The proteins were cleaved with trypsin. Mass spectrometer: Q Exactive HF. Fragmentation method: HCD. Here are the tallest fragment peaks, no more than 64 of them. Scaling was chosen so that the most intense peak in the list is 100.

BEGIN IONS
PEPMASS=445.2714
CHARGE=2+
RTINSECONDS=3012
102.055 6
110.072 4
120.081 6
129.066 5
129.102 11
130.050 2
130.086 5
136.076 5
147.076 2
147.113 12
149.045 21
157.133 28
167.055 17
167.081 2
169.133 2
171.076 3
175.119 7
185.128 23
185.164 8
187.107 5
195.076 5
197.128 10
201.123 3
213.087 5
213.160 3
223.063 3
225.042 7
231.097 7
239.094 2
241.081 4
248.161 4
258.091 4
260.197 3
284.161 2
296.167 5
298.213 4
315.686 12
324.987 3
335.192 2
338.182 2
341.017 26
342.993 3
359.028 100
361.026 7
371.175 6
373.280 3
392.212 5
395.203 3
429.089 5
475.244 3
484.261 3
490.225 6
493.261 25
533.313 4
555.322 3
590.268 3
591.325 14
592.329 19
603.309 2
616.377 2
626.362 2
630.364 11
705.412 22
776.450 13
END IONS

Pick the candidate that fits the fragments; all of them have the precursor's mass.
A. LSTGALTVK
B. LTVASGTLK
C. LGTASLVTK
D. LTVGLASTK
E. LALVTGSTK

Candidate E, LALVTGSTK. The counts of b and y ions that match are 3 for A, 3 for B, 3 for C, 4 for D and 10 for E.

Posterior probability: 99%
Assignments:
129.102 y1-H2O
130.086 y1-NH3
147.113 y1
157.133 a2
185.128 b2
248.161 y2
298.213 b3
335.192 y3
392.212 y4
493.261 y5
592.329 y6
705.412 y7
776.450 y8